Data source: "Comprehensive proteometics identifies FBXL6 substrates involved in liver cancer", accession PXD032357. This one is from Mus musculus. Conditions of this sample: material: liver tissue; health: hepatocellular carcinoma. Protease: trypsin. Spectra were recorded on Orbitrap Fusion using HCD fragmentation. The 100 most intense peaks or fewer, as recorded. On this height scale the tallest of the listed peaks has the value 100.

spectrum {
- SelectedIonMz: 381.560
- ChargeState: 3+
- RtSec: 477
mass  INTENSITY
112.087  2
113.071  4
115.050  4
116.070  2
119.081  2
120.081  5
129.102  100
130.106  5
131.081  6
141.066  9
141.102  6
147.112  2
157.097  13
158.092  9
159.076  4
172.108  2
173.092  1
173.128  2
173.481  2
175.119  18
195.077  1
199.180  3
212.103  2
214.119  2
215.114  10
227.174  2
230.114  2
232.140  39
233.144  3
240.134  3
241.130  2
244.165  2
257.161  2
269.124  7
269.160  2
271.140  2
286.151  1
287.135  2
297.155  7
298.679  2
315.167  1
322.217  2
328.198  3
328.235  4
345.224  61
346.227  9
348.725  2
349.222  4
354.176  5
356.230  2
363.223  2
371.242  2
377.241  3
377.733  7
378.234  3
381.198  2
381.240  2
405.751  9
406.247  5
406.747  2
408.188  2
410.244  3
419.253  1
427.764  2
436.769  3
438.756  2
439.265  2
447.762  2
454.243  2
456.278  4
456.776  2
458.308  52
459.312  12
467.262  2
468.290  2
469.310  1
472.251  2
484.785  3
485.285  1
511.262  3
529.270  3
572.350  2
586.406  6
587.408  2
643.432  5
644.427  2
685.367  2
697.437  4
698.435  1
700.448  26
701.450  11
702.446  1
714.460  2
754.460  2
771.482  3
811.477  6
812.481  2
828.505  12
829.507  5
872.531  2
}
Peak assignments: 112.087: immonium R-NH3, 129.102: a2, 130.106: a2 iso1, 131.081: int GT-CO, 141.066: int GT-H2O, 157.097: b2, 158.092: y1-NH3, 159.076: int GT, 175.119: y1, 199.180: int II-CO, 212.103: int TQ-H2O, 214.119: b3, 215.114: y2-NH3, 227.174: int II, 230.114: int TQ, 232.140: y2, 233.144: y2 iso1, 269.124: int GTQ-H2O, 287.135: int GTQ, 297.155: b4-H2O, 315.167: b4, 328.198: y3-NH3, 328.235: int K[+114.0429]I-CO, 345.224: y3, 346.227: y3 iso1, 356.230: int K[+114.0429]I, 406.247: y6-NH3²⁺, 406.747: y6-NH3²⁺ iso1, 447.762: b8-NH3²⁺, 454.243: int TQK[+114.0429]-H2O, 458.308: y4, 459.312: y4 iso1, 472.251: int TQK[+114.0429], 484.785: b9²⁺, 485.285: b9²⁺ iso1, 529.270: int GTQK[+114.0429], 685.367: b6, 700.448: y5, 701.450: y5 iso1, 811.477: y6-NH3, 812.481: y6-NH3 iso1, 828.505: y6, 829.507: y6 iso1
First choice: GVGTQK[+114.0429]IIGR, firm, 99%
Formula: C48H87N17O15 | Calculated monoisotopic mass: 1141.6568 Da | Share of listed intensity explained: 76% | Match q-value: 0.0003 | Protein: Protein DDI1 homolog 2 (Ddi2, A2ADY9) | Protein positions: 284-293 | Taxon: Mus musculus | Neutral mass: 1141.658 Da | Order taken from the database: G1-V2